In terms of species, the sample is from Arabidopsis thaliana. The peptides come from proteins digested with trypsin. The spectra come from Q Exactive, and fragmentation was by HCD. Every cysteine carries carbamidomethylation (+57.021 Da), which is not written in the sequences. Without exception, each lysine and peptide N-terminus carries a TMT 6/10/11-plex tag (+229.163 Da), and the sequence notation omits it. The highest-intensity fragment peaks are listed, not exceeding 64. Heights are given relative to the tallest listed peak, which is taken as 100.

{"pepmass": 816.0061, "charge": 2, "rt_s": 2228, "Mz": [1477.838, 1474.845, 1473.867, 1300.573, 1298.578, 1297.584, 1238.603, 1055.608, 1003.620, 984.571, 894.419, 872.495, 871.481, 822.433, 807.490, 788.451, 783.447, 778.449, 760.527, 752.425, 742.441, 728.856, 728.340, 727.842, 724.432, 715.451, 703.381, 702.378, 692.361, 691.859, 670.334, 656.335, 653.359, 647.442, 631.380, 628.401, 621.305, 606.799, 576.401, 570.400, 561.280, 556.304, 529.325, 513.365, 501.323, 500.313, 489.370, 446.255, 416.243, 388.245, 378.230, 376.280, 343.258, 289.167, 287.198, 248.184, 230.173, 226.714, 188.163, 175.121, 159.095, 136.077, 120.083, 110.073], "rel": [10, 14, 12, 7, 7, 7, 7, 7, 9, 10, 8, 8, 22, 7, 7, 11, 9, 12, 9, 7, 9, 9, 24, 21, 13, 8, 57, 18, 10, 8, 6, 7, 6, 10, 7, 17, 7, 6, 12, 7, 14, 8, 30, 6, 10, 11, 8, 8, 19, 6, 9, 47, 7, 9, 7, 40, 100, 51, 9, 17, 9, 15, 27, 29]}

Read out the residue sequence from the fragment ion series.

Given a precursor m/z of 816.0061 and a charge of 2+, the neutral mass equals 1629.998 Da.

Stepping through the y ions from the C-terminus, beginning from water plus a proton (19.018):
y1 376.280: +357.262 = K(+229.16)
y2 489.370: +113.090 = L/I
y3 576.401: +87.031 = S
y4 647.442: +71.041 = A
y5 760.527: +113.085 = L/I
y7 1003.620: +243.093 = perhaps D + Q, or E + N, or G + W (order unknown)
Remainder from the last y ion to MH+: 627.38 = residues left unassigned

Stepping through the b ions from the N-terminus, beginning from a proton (1.007):
b1 287.198: +286.191 = G with the terminal +229.16
b2 416.243: +129.045 = E
b3 529.325: +113.082 = L/I
b4 628.401: +99.076 = V
b5 742.441: +114.040 = N
b6 871.481: +129.040 = E
b7 984.571: +113.090 = L/I
b8 1055.608: +71.037 = A
Interval from the last b ion to the full peptide (MH+ less H2O): 557.39 = residues left unassigned

The matching sequence is GELVNEIASLK, which has a calculated mass of 1629.971 Da. The steps do not tell L from I, so the letters chosen there are not shown by the ladders.

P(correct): 99%
Peak labels: 230.173 cleaved tag, 287.198 b1, 376.280 y1, 388.245 a2, 416.243 b2, 489.370 y2, 501.323 a3, 529.325 b3, 576.401 y3, 628.401 b4, 647.442 y4, 724.432 b5-H2O, 742.441 b5, 760.527 y5, 807.490 parent-NH3²⁺, 871.481 b6, 872.495 b6+i, 984.571 b7, 1003.620 y7, 1055.608 b8